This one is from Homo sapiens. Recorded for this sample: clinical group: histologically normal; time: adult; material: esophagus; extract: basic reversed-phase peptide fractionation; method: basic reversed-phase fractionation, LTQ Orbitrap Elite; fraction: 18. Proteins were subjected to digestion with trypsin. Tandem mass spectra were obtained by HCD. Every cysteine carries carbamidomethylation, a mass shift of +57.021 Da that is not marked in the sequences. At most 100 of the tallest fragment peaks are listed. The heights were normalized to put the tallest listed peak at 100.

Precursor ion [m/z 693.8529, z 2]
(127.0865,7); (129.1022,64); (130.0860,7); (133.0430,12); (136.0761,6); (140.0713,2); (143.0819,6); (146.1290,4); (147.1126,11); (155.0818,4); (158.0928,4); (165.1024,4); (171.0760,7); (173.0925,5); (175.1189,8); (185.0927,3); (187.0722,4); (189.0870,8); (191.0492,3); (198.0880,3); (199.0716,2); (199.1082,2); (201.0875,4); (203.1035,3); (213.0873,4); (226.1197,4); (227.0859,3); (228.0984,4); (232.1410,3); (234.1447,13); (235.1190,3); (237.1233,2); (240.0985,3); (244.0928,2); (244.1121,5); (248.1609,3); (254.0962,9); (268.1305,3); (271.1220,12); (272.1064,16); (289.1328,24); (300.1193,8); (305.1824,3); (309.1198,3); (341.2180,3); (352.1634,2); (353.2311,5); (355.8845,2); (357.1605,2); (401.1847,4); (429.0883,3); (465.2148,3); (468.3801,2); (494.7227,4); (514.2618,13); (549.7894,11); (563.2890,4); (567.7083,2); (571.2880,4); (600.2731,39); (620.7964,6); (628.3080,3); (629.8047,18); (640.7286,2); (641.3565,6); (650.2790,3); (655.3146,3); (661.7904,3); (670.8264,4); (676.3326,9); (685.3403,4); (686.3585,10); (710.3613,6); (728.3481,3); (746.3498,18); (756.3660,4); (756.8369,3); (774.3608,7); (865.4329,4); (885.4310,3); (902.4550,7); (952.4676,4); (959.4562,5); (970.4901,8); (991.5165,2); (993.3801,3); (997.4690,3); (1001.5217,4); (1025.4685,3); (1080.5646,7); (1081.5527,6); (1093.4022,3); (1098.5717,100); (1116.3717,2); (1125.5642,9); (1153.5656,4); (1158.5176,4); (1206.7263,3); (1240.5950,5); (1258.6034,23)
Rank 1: KCPVRPPSCASK [very high]
Modifications: only the fixed ones | Theoretical neutral mass: 1385.6908 Da | Precursor error: +0.3 ppm | Backbone bonds with an ion: 9 of 11 | Observed mass: 1385.691 Da | Order taken from the database: P6-S8
Labelled peaks:
  129.1022 y1-H2O
  130.0860 y1-NH3
  133.0430 Imm-C(cam)
  147.1126 y1
  185.0927 int(PS)
  234.1447 y2
  271.1220 b2-H2O
  272.1064 b2-NH3
  289.1328 b2
  305.1824 y3
  353.2311 int(PVR)
  357.1605 int(CPV)
  465.2148 y4
  549.7894 y10^2
  620.7964 b11^2
  629.8047 y11^2
  641.3565 b5
  685.3403 prec-NH3^2
  746.3498 y7
  885.4310 y8-NH3
  902.4550 y8
  1001.5217 y9
  1080.5646 y10-H2O
  1081.5527 y10-NH3
  1098.5717 y10
  1125.5642 a10
  1153.5656 b10
  1240.5950 b11
  1258.6034 y11